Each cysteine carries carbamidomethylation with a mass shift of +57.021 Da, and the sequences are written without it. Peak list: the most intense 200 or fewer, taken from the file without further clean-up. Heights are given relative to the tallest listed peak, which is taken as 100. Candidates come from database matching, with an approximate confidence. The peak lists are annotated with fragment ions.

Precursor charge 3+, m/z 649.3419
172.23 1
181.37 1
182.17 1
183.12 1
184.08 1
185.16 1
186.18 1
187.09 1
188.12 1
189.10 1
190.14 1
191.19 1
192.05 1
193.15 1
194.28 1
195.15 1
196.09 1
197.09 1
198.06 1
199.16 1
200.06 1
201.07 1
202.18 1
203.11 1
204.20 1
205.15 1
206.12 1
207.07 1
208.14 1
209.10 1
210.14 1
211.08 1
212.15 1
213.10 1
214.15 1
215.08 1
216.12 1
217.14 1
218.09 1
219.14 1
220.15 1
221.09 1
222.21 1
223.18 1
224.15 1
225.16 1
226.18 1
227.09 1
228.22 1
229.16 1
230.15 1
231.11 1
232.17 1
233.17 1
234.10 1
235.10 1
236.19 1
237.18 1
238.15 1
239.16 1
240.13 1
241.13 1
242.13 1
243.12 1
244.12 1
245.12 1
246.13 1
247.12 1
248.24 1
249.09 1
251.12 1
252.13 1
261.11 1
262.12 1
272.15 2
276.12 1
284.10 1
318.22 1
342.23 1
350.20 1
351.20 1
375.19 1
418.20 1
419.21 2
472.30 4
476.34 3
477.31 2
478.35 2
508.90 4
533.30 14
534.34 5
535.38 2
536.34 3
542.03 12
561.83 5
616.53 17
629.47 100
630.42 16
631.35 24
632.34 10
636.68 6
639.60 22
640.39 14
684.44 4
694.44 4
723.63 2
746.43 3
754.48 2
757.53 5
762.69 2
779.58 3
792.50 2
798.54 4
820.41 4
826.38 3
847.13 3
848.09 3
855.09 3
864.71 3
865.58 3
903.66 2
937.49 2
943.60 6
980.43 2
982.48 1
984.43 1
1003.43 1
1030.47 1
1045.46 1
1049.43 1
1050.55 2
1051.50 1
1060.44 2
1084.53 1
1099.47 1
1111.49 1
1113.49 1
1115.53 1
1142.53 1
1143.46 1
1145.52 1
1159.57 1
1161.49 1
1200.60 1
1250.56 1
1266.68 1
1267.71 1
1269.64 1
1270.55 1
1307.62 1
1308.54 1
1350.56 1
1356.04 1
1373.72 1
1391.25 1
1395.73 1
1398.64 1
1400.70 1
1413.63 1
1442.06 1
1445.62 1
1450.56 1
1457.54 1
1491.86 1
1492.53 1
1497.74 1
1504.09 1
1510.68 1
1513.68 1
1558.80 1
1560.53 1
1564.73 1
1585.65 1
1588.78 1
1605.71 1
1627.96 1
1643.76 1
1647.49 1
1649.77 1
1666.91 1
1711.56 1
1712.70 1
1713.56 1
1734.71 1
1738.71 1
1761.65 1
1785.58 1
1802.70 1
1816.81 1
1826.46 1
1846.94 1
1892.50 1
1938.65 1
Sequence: not identified

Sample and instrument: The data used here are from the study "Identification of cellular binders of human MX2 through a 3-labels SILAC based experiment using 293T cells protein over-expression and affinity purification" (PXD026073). Taxonomy: Homo sapiens. Sample conditions: strain: 293T; material: cell lysate; extract: streptavidin affinity purification. Proteolysis was carried out with trypsin. Data acquired on LTQ Orbitrap Velos. MS2 resolution: low (0.5 m/z tolerance).